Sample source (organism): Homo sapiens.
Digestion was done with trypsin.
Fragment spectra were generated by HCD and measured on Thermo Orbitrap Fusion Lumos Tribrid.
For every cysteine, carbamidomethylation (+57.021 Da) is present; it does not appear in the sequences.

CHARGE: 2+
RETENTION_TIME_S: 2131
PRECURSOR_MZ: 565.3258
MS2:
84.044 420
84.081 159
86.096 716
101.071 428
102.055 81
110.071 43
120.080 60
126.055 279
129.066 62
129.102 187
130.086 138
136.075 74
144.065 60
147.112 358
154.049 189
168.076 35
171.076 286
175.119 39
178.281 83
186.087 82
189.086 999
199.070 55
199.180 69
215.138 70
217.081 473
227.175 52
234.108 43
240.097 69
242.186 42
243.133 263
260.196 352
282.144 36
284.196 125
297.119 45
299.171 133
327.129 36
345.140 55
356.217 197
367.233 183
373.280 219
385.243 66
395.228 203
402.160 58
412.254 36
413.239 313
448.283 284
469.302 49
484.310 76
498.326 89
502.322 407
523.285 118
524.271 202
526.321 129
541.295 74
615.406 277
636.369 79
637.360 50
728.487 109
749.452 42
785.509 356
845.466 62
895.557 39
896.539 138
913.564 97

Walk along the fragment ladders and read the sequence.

The neutral mass is 1128.637 Da for the 2+ precursor at m/z 565.3258.

We read the y series from the C-terminus, starting from water plus a proton (19.018):
y1 147.112: +128.094 = K
y2 260.196: +113.084 = L/I
y3 373.280: +113.084 = L/I
y4 502.322: +129.042 = E
y5 615.406: +113.084 = L/I
y6 728.487: +113.081 = L/I
y7 785.509: +57.022 = G
y8 913.564: +128.055 = Q
Step from the final y ion to the whole peptide (MH+): 216.08 = possibly D + T, or E + S

Here is the b series, read from the N-terminus and starting from a proton (1.007):
b2 217.081: +216.074 = possibly D + T, or E + S
b3 345.140: +128.059 = Q
b4 402.160: +57.020 = G

These singly charged ions give only part of the sequence: (216.074 Da)QGLLELLK. Each L may be isoleucine.

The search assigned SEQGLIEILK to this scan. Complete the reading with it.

- SE: calculated 216.075, observed 216.074
Its calculated mass is 1128.639 Da, and the precursor gives 1128.637.

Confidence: 0.99
Interpreted peaks: [(84.044, "imm E-H2O"), (84.081, "imm K-NH3"), (86.096, "imm L/I"), (101.071, "imm Q"), (102.055, "imm E"), (129.102, "y1-H2O+"), (130.086, "y1-NH3+"), (147.112, "y1+"), (186.087, "int. QG"), (189.086, "a2+"), (199.070, "b2-H2O+"), (199.180, "int. LI-CO"), (215.138, "int. IE-CO"), (217.081, "b2+"), (227.175, "int. LI"), (242.186, "y2-H2O+"), (243.133, "int. IE"), (260.196, "y2+"), (284.196, "int. GLI"), (299.171, "int. QGL"), (327.129, "b3-H2O+"), (345.140, "b3+"), (356.217, "int. LIE"), (373.280, "y3+"), (402.160, "b4+"), (412.254, "int. QGLI"), (413.239, "int. GLIE"), (448.283, "y8-H2O++"), (469.302, "int. LIEI"), (484.310, "y4-H2O+"), (502.322, "y4+"), (615.406, "y5+"), (728.487, "y6+"), (785.509, "y7+"), (895.557, "y8-H2O+"), (896.539, "y8-NH3+"), (913.564, "y8+")]